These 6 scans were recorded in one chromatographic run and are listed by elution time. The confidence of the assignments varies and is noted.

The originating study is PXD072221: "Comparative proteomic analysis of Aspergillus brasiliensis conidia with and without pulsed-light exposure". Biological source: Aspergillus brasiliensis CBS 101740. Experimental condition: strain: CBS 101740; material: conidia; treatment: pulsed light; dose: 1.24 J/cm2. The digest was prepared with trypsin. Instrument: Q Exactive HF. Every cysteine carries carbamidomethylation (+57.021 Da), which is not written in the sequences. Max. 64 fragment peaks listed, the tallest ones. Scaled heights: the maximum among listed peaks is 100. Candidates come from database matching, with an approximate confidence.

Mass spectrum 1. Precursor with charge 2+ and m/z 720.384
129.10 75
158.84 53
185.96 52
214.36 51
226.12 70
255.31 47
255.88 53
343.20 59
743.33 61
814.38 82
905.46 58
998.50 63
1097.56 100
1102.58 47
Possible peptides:
- GSVVVALAHSNTER	0.90
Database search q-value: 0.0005 | Residues the ladder does not order: G1-V4, A6-L7, H9-R14
Peak identities: [(226.12, "b3-H2O"), (343.20, "b4"), (743.33, "y6"), (814.38, "y7"), (998.50, "y9"), (1097.56, "y10")]

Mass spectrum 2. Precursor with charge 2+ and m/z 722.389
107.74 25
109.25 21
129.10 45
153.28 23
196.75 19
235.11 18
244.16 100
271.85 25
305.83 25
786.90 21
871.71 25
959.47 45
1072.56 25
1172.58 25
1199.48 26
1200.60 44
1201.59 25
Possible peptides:
- ARNFGIGQDIQPK	0.90
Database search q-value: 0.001 | Residues the ladder does not order: A1-D9, P12-K13
Peak identities: [(129.10, "y1-H2O"), (244.16, "y2"), (959.47, "b9"), (1072.56, "b10"), (1200.60, "b11")]

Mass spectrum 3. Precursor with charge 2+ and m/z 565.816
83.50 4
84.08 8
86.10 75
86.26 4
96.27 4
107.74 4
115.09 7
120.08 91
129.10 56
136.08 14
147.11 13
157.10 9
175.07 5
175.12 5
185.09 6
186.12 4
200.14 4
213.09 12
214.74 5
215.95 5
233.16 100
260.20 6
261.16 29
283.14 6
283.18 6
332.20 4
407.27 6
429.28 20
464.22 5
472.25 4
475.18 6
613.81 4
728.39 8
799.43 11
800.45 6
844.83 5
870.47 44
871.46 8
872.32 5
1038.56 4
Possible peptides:
- FIAAYSAFLK	0.99
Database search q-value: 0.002 | Residues the ladder does not order: F1-I2, S6-A7
Peak identities: [(84.08, "imm K-NH3"), (86.10, "imm L/I"), (120.08, "imm F"), (129.10, "y1-H2O"), (136.08, "imm Y"), (147.11, "y1"), (233.16, "a2"), (260.20, "y2"), (261.16, "b2"), (283.18, "y5++"), (332.20, "b3"), (407.27, "y3"), (728.39, "y6"), (799.43, "y7"), (870.47, "y8")]

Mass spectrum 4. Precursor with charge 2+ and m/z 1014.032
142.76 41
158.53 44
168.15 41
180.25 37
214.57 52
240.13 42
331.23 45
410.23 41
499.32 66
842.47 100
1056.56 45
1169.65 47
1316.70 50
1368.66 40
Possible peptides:
- LNGGSPANFLDVGGGATPAAIK	0.90
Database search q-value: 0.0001 | Residues the ladder does not order: L1-F9, D11-V12, G13-T17, P18-A19, A20-K22
Peak identities: [(240.13, "internal PAA"), (331.23, "y3"), (499.32, "y5"), (842.47, "y10"), (1056.56, "y12"), (1169.65, "y13")]

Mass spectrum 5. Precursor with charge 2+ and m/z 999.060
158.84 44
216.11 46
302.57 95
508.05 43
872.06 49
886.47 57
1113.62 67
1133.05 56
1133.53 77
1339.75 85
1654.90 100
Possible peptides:
- (ac)-ATKPFAIIAGVGPGTGASIAR	0.55
Peak identities: [(886.47, "y10"), (1113.62, "y13"), (1339.75, "y15"), (1654.90, "y18")]

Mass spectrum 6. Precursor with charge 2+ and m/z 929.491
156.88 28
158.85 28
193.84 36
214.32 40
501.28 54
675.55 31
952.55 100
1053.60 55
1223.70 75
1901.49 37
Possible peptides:
- SVDTTMGLTPLAGLPGATR	0.60
Peak identities: [(501.28, "y5"), (952.55, "y10"), (1053.60, "y11"), (1223.70, "y13")]